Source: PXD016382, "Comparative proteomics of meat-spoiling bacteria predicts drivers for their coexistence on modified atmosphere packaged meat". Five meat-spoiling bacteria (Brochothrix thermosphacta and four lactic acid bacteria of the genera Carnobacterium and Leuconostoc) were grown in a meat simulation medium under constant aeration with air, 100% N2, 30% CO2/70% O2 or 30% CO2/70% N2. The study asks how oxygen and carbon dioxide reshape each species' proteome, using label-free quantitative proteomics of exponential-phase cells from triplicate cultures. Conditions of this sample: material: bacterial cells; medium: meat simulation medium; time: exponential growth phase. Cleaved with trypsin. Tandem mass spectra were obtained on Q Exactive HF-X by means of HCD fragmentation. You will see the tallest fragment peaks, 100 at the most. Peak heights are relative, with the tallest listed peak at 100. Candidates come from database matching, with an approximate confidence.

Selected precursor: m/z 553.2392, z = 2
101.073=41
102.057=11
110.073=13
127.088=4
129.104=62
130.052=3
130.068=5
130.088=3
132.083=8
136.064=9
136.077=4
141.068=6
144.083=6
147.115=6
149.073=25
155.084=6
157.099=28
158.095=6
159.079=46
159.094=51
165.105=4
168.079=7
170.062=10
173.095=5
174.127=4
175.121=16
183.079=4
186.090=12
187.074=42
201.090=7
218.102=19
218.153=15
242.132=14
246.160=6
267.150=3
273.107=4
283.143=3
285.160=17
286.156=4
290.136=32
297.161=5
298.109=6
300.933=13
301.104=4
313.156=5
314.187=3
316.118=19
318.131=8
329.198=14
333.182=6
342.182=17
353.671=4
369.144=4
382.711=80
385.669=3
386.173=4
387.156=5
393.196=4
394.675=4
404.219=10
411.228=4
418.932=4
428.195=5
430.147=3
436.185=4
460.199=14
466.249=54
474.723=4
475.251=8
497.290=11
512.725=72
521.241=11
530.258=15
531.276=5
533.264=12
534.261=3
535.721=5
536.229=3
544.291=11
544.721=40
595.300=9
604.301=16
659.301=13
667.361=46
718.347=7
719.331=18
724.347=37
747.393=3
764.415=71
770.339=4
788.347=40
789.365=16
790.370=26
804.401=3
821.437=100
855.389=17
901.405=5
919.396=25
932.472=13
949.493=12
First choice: WMEEHM(ox)AR, probability 0.99
Modified residues: oxidation on M6 | Calculated monoisotopic mass: 1104.4481 Da | Share of listed intensity explained: 25% | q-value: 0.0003 | Observed mass: 1104.464 Da | Order taken from the database: none
Peak labels:
- imm. W, 159.094
- p-NH3 2+, 544.721
- y6, 788.347
- y6-CH4SO, 724.347
- a2, 290.136
- y7, 919.396
- y7-CH4SO, 855.389
- y1, 175.121
- y4, 530.258
- y7 2+, 460.199
- y3-CH4SO, 329.198
- y5, 659.301
- imm. H, 110.073
- imm. E, 102.057
- p-CH4SO 2+, 521.241
- y5-CH4SO, 595.300
- b2, 318.131
- y1-NH3, 158.095
- y2, 246.160
- y7-CH4SO 2+, 428.195
- y6-H2O, 770.339
- y6 2+, 394.675
- y3, 393.196
- y6-H2O 2+, 385.669